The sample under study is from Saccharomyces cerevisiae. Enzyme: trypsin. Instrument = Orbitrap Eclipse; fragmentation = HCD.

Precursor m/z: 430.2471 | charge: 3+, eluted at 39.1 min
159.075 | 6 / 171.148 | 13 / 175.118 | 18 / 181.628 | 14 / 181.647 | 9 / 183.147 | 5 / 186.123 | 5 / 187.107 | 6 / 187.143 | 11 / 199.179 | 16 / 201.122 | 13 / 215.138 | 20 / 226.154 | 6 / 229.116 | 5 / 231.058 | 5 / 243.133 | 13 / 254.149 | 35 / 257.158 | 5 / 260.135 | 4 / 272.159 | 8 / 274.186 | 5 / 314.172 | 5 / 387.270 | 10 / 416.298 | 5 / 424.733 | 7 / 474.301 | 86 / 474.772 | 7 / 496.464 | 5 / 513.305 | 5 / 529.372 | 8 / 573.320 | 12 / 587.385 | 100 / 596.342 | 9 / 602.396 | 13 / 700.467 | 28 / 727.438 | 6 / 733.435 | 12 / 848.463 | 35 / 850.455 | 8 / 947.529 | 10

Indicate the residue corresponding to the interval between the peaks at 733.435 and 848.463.
The gap equals 115.028 and corresponds to aspartate (D), which has a residue mass of 115.027.

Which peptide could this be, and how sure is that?
LEVVDMSVLKR
Confidence: confident

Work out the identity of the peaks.
175.118 y(1) | 215.138 a(2) | 243.133 b(2) | 314.172 VVD internal | 416.298 y(3) | 424.733 y(7)(2+) | 602.396 y(5) | 733.435 y(6) | 848.463 y(7) | 947.529 y(8)

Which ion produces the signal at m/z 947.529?
Peak m/z 947.529 -> y(8): the last 8 residues (VDMSVLKR), charge 1+.

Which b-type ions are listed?
b2.